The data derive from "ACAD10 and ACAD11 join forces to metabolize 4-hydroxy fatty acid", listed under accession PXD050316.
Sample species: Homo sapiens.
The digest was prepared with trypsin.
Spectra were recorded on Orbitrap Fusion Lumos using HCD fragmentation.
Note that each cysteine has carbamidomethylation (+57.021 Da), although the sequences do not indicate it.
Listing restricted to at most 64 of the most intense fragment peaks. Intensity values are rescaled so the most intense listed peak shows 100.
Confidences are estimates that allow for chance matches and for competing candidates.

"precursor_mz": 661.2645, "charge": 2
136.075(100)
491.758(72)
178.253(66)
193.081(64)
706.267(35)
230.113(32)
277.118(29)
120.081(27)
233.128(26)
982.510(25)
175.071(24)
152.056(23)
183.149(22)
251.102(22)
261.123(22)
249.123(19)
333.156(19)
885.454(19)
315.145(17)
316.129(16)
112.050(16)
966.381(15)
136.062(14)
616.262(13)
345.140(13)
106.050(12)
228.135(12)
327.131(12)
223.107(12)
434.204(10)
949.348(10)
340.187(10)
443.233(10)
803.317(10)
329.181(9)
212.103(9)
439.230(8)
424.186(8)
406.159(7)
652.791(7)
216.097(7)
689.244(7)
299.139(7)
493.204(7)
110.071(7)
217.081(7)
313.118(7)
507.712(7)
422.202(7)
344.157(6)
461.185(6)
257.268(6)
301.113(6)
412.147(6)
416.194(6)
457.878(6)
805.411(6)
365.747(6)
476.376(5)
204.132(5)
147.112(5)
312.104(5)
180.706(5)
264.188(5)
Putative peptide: FEEEGNPYYSS 0.99
Theoretical neutral mass: 1320.5146 Da
Precursor mass error: -0.1 ppm
Explained intensity: 37%
Bonds covered: 7 of 10
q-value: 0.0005
Species: Homo sapiens
Measured neutral mass: 1320.514 Da
Specificity: one end was not made by the enzyme
Peak assignments:
ion	m/z
y1	106.050
imm F	120.081
imm Y	136.075
y2-H2O	175.071
y2	193.081
a2	249.123
b2	277.118
internal EGN	301.113
b3	406.159
internal PYY	424.186
y5	616.262
b6-NH3	689.244
b6	706.267
b7	803.317
b8-NH3	949.348
b8	966.381